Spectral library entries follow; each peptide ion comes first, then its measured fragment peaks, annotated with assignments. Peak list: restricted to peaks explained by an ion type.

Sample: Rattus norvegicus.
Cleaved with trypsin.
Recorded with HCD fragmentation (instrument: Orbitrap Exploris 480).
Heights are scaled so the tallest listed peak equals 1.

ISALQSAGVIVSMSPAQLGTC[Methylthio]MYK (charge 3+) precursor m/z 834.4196
129.102 <0.061> (y1-H2O)
136.076 <0.111> (imm. Y)
141.102 <0.056> (int PA-CO)
147.113 <0.099> (y1)
169.097 <0.119> (int PA)
173.129 <0.048> (a2)
183.112 <0.061> (b2-H2O)
185.091 <0.047> (int SP)
185.165 <0.047> (int VI-CO)
191.085 <0.073> (int SM-CO)
201.124 <0.093> (b2)
213.160 <0.048> (int VI)
219.080 <0.108> (int SM)
242.151 <0.050> (int LQ)
254.150 <0.167> (b3-H2O)
272.161 <0.126> (b3)
297.156 <0.166> (int PAQ)
306.111 <0.066> (int SMS)
310.176 <0.092> (y2)
315.167 <0.048> (int SAGV)
357.251 <0.058> (a4)
384.187 <0.049> (int SPAQ)
385.247 <0.052> (b4)
410.240 <0.072> (int PAQL)
441.213 <0.046> (y3)
513.305 <0.089> (b5)
579.262 <0.357> (y10 2+)
590.212 <0.083> (y4)
622.777 <0.136> (y11 2+)
671.376 <0.062> (b7)
691.261 <0.058> (y5)
728.397 <0.122> (b8)
748.281 <0.424> (y6)
809.452 <0.133> (b9-H2O)
827.463 <0.519> (b9)
861.367 <0.241> (y7)
922.545 <0.064> (b10-H2O)
940.547 <0.274> (b10)
972.396 <0.085> (y8-NH3)
989.427 <0.156> (y8)
1039.618 <0.068> (b11)
1060.463 <0.159> (y9)
1108.641 <0.126> (b12-H2O)
1126.646 <0.044> (b12)
1139.509 <0.043> (y10-H2O)
1157.516 <1.000> (y10)
1244.549 <0.458> (y11)
1375.593 <0.126> (y12)
1462.624 <0.218> (y13)
1561.690 <0.084> (y14)
Est. probability: 0.99

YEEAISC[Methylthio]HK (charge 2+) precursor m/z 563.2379
110.071 <0.104> (imm. H)
129.103 <0.079> (y1-H2O)
130.087 <0.041> (y1-NH3)
136.076 <1.000> (imm. Y)
147.113 <0.089> (y1)
201.087 <0.029> (int EA)
265.118 <0.464> (a2)
266.162 <0.031> (y2-H2O)
284.171 <0.076> (y2)
293.113 <0.298> (b2)
408.182 <0.038> (y7-H2O 2+)
422.155 <0.079> (b3)
433.163 <0.051> (y3)
472.703 <0.039> (y8-H2O 2+)
493.191 <0.050> (b4)
520.200 <0.184> (y4)
633.286 <0.131> (y5)
704.322 <0.181> (y6)
815.353 <0.076> (y7-H2O)
833.363 <0.425> (y7)
944.402 <0.036> (y8-H2O)
962.413 <0.155> (y8)
Est. probability: 0.99

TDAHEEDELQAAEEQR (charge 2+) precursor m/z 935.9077
110.071 <0.284> (imm. H)
175.118 <0.190> (y1)
209.103 <0.216> (int AH)
267.108 <0.077> (int HE)
303.179 <0.254> (y2)
338.144 <0.121> (int AHE)
397.185 <0.395> (a4)
425.177 <0.683> (b4)
432.220 <0.209> (y3)
526.227 <0.083> (a5)
554.218 <0.470> (b5)
561.264 <0.220> (y4)
632.300 <0.318> (y5)
683.258 <0.278> (b6)
703.335 <0.561> (y6)
783.356 <0.055> (y13-H2O 2+)
783.844 <0.100> (y13-NH3 2+)
792.348 <0.861> (y13 2+)
798.286 <0.255> (b7)
814.365 <0.075> (y7-NH3)
818.860 <0.070> (y14-H2O 2+)
819.361 <0.107> (y14-NH3 2+)
827.868 <1.000> (y14 2+)
831.396 <0.460> (y7)
926.904 <0.507> (p-H2O 2+)
927.394 <0.756> (p-NH3 2+)
944.484 <0.306> (y8)
1040.421 <0.256> (b9)
1073.520 <0.400> (y9)
1168.484 <0.272> (b10)
1188.547 <0.515> (y10)
1239.515 <0.158> (b11)
1299.564 <0.097> (y11-H2O)
1310.551 <0.130> (b12)
1317.592 <0.699> (y11)
1428.605 <0.088> (y12-H2O)
1439.609 <0.122> (b13)
1446.636 <0.984> (y12)
Est. probability: 0.99

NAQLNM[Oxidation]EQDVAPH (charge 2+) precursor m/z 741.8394
110.072 <0.196> (imm. H)
156.077 <0.524> (y1)
158.092 <0.252> (a2)
186.087 <0.278> (b2)
235.120 <0.146> (y2-H2O)
253.129 <1.000> (y2)
297.120 <0.158> (b3-NH3)
314.145 <0.803> (b3)
324.166 <0.456> (y3)
427.231 <0.160> (b4)
538.263 <0.193> (y5)
640.292 <0.138> (y11-H2O 2+)
649.294 <0.099> (y11 2+)
666.323 <0.112> (y6)
795.364 <0.139> (y7)
942.407 <0.203> (y8)
1056.435 <0.505> (y9)
1105.532 <0.157> (y10-CH4SO)
1169.516 <0.376> (y10)
Est. probability: 0.99